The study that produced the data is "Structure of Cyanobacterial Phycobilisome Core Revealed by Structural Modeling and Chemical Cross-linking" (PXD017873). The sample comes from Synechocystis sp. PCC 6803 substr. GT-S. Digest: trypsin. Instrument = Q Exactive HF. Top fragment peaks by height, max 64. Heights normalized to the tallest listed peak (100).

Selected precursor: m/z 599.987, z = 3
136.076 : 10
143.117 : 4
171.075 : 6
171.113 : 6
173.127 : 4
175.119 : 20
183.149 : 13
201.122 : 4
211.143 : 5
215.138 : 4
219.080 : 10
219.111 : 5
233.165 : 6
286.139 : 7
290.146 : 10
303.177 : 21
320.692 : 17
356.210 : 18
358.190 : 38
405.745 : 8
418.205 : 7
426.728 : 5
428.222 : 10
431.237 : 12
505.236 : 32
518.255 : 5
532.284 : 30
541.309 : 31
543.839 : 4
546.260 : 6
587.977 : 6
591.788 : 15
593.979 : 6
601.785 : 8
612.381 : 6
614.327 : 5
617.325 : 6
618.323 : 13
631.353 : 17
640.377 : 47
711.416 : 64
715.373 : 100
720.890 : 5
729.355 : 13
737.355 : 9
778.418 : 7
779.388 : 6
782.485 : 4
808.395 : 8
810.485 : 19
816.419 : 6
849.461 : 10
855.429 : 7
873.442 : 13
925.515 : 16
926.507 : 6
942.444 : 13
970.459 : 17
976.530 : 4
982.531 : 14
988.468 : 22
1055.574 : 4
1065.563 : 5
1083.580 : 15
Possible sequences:
1. RGDVIVAVDGTPISDGAR | 0.99
Modified residues: none
Formula: C75H128N24O27
Explained intensity: 71%
Backbone bonds with an ion: 13 of 17
Protein's organism: Synechocystis sp.
Neutral mass: 1796.939 Da
Interpreted peaks: 715.373 is y7, 711.416 is b7, 640.377 is b6, 358.190 is y7^2, 505.236 is y5, 541.309 is b5, 988.468 is y10, 303.177 is y3, 175.119 is y1, 810.485 is b8, 356.210 is b7^2, 320.692 is b6^2, 970.459 is y10-18, 925.515 is b9, 1083.580 is b11, 982.531 is b10, 873.442 is y9, 183.149 is internal PI-28, 618.323 is y6, 428.222 is b4, 405.745 is b8^2, 286.139 is internal AVD, 855.429 is y9-18, 418.205 is y4, 171.113 is internal VA, 612.381 is a6, 816.419 is y8, 593.979 is p-18^3, 1065.563 is b11-18, 211.143 is internal PI, 201.122 is internal IS, 173.127 is internal IS-28, 143.117 is internal VA-28, 782.485 is a8